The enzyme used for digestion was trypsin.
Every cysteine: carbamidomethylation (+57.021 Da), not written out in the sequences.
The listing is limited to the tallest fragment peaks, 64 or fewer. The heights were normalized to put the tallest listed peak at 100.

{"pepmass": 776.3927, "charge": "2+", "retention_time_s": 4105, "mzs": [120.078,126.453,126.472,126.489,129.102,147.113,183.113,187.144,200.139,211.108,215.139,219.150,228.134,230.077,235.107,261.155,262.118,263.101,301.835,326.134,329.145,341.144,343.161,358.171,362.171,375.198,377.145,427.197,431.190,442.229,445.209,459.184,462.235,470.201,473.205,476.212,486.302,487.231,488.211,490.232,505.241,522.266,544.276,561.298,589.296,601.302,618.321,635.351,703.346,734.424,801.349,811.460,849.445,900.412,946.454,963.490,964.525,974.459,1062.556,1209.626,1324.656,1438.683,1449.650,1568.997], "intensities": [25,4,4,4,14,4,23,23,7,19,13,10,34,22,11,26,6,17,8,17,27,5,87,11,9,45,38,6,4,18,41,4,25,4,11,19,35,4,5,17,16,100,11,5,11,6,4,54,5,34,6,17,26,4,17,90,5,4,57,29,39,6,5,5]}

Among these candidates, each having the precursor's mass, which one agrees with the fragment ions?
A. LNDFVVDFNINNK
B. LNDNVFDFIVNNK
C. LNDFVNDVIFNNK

Candidate C: LNDFVNDVIFNNK.

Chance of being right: 99%
Ion assignments:
  522.266 y4
  963.490 y8
  343.161 b3
  1062.556 y9
  635.351 y5
  375.198 y3
  1324.656 y11
  377.145 internal NDF
  228.134 b2
  734.424 y6
  1209.626 y10
  329.145 internal VND
  849.445 y7
  261.155 y2
  462.235 a4
  230.077 internal ND
  211.108 b2-NH3
  476.212 internal NDFV
  442.229 internal NDVI
  490.232 b4
  326.134 b3-NH3
  263.101 internal DF
  946.454 y8-NH3
  505.241 y4-NH3
  129.102 y1-H2O
  358.171 y3-NH3
  235.107 internal DF-CO
  589.296 b5
  473.205 b4-NH3
  362.171 internal DFV
  200.139 a2
  801.349 b7-NH3
  262.118 internal FN
  1438.683 y12
  703.346 b6
  900.412 b8-NH3
  618.321 y5-NH3
  147.113 y1